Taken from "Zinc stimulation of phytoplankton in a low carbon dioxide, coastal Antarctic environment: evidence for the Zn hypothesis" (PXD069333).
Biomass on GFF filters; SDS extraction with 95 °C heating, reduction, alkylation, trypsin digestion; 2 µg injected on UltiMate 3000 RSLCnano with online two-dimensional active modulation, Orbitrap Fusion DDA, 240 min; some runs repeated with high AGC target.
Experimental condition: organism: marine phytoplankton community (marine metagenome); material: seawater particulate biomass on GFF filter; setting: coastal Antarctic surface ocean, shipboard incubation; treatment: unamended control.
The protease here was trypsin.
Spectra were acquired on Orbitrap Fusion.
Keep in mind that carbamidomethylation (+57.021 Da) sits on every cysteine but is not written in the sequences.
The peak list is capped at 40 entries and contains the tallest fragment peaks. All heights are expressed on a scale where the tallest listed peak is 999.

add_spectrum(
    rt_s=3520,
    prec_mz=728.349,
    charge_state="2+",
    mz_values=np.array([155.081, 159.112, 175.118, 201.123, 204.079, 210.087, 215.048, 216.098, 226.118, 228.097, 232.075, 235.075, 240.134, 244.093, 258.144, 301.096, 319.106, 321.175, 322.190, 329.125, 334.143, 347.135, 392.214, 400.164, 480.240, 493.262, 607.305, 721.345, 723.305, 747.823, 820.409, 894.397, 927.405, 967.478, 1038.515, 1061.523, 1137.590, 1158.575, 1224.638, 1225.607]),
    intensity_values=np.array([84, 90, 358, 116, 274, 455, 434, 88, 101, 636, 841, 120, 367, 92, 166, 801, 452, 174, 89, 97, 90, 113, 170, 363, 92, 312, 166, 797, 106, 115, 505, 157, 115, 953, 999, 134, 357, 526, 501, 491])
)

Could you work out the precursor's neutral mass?
In daltons, 1454.683, from (m/z − 1.00728) × 2.

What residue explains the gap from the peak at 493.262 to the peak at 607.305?
The interval measures 114.043 and matches asparagine (N), residue mass 114.043.

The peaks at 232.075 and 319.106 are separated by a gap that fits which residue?
Spacing 87.031 -> serine (S), residue mass 87.032.

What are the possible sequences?
  ACSVAFVNNTASSK, probability 99%

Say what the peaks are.
321.18 [y3], 392.21 [y4], 493.26 [y5], 607.31 [y6], 721.35 [y7], 820.41 [y8], 967.48 [y9], 1038.52 [y10], 1137.59 [y11], 1224.64 [y12], 232.08 [b2], 319.11 [b3], 301.10 [b3-H2O], 400.16 [b4-H2O], 204.08 [a2], 216.10 [int NT], 240.13 [int SVA-H2O], 258.14 [int SVA], 329.13 [int CSV-H2O], 347.14 [int CSV]

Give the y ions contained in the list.
y3, y4, y5, y6, y7, y8, y9, y10, y11 and y12.

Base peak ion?
That peak, m/z 1038.515, is y10: the last 10 residues (AFVNNTASSK), charge 1+.

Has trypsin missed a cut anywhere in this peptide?
None were missed.

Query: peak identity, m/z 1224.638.
Ion: y12. m/z: 1224.638. Corresponds to the last 12 residues (SVAFVNNTASSK), charge 1+.